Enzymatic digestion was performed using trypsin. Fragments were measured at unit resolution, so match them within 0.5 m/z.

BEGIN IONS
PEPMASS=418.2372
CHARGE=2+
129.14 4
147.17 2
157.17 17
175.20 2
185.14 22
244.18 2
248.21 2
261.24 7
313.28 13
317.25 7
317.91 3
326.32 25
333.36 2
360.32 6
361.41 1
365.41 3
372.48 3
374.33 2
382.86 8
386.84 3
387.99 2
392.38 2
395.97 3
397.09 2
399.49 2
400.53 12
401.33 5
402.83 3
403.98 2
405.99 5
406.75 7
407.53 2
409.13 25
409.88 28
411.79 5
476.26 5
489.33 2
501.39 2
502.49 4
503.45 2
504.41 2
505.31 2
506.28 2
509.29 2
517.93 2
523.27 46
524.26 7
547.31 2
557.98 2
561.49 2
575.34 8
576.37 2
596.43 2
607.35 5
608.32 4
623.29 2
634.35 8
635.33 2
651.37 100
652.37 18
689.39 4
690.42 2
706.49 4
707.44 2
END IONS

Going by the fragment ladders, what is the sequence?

Precursor m/z 418.2372, charge 2+, neutral mass 834.460 Da.

From the C-terminus, the y series, with water plus one proton (19.018) as its origin:
y1 147.17: +128.15 = K/Q
y2 261.24: +114.07 = N
y3 360.32: +99.08 = V
y4 523.27: +162.95 = Y
y5 651.37: +128.10 = K/Q
MH+ exceeds the last y ion by 184.10, corresponding to a gap (could be A + L/I, or P + S, in either order)

b ladder, starting at 1.007 for a proton, read from the N-terminus:
b2 185.14: +184.13 = a gap (could be A + L/I, or P + S, in either order)
b3 313.28: +128.14 = K/Q
b4 476.26: +162.98 = Y
b5 575.34: +99.08 = V
b6 689.39: +114.05 = N
Between the last b ion and the whole peptide (MH+ - H2O): 128.07 = K/Q

Result: [184.13](K/Q)YVN(K/Q), incomplete where a mass is shown.

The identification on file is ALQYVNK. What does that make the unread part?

184.13 = AL (calculated 184.121)
Calculated mass 834.460 Da; observed 834.460 Da.

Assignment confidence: very high, 99%
Ions assigned:
- y1 +K, 147.17
- y2 +N, 261.24
- y3 +V, 360.32
- y4 +Y, 523.27
- y5 +Q, 651.37
- y5(2+), 326.32
- b2 +AL, 185.14
- b3 +Q, 313.28
- b4 +Y, 476.26
- b5 +V, 575.34
- b6 +N, 689.39
- y1-H2O, 129.14
- y2-NH3, 244.18
- y5-NH3, 634.35
- a2, 157.17
- parent-H2O(2+), 409.13
- y3+i, 361.41
- y4+i, 524.26
- b5+i, 576.37
- y5-NH3+i, 635.33
- y5+i, 652.37
- b6+i, 690.42